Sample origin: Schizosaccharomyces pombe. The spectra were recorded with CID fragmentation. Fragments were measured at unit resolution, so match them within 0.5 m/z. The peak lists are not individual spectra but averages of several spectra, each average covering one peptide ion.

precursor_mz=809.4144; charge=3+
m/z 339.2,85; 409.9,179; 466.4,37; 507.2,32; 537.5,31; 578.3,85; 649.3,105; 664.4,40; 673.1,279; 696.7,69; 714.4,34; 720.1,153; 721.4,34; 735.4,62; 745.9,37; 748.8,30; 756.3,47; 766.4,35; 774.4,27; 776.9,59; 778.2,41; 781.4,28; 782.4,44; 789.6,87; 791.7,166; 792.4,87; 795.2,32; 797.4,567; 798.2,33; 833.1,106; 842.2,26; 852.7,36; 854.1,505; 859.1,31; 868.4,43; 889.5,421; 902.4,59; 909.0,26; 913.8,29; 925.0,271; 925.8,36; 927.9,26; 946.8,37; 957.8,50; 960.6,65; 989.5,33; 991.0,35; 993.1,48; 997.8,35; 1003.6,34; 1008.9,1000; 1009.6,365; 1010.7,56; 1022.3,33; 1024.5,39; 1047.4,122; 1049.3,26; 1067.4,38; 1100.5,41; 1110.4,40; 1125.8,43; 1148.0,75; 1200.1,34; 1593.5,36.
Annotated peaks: {"339.2": "b3", "409.9": "b4", "507.2": "b5", "578.3": "b6", "649.3": "b7", "673.1": "y18(3+)", "720.1": "b8", "748.8": "y12(2+)", "797.4": "y13(2+)", "833.1": "b9", "854.1": "y14(2+)", "889.5": "y15(2+)", "925.0": "y16(2+)", "960.6": "y17(2+)", "1008.9": "y18(2+)"}
Match: Q(-17.03)LNAPAAAIPDTWELC(+57.02)LLPGHR
Confidence: fairly high
PTMs: cyclisation to pyroglutamate on Q1 and carbamidomethylation on C16
Matched intensity: 60%
Protein match: Probable methionine--tRNA ligase, cytoplasmic (rar1, Q9UUF2)
Location: 732-753
Organism: Schizosaccharomyces pombe